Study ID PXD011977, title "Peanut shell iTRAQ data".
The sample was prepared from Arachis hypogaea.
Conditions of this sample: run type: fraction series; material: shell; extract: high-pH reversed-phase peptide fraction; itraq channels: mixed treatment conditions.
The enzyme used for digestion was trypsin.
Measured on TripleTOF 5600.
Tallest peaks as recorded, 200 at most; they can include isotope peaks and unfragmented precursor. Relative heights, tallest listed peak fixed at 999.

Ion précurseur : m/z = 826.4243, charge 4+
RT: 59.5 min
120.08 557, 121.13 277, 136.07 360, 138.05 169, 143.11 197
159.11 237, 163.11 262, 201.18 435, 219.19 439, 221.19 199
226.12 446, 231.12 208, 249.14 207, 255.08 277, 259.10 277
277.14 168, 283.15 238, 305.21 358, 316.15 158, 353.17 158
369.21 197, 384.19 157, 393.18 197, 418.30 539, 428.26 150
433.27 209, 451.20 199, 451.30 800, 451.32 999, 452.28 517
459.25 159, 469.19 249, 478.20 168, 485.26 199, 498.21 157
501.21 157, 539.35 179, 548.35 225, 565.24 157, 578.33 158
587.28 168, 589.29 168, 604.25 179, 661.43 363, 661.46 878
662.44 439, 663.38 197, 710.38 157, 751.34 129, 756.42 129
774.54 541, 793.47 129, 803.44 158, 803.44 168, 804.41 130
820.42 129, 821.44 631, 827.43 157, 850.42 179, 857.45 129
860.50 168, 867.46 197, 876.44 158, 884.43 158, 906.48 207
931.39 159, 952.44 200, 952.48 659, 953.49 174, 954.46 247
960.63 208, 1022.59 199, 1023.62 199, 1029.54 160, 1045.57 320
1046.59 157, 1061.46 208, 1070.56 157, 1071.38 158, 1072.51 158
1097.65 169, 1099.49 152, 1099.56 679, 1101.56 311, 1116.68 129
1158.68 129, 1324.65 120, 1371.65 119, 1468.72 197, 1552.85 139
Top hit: [+304.2054]-FPGGGTMFPQGADAYIDELASVIPIK[+304.2054] - fairly high, 90%
Modifications: an iTRAQ 8-plex tag on the N-terminus and an iTRAQ 8-plex tag on K26
Calculated monoisotopic mass: 3301.7518 Da
Mass error: -25.3 ppm
Intensity explained: 30%
Cleavages seen: 10 of 25
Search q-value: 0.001
Observed mass: 3301.668 Da
Order not shown by the fragments: P2-G4, G5-T6, P9-Q10, G11-A20, S21-V22, P24-I25
Fragment annotation: y(1)+ (451.32), y(3)+ (661.46), y(4)+ (774.54), y(6)+ (960.63), b(1)+ (452.28), b(4)+ (663.38), b(6)+ (821.44), b(7)+ (952.48), b(8)+ (1099.56), b(10)+ (1324.65), y(17)-NH3++ (1045.57), b(6)-H2O+ (803.44), PGGGTM internal (501.21), imm(Y) (136.07), whole tag (305.21), b(7)+ isotope (953.49)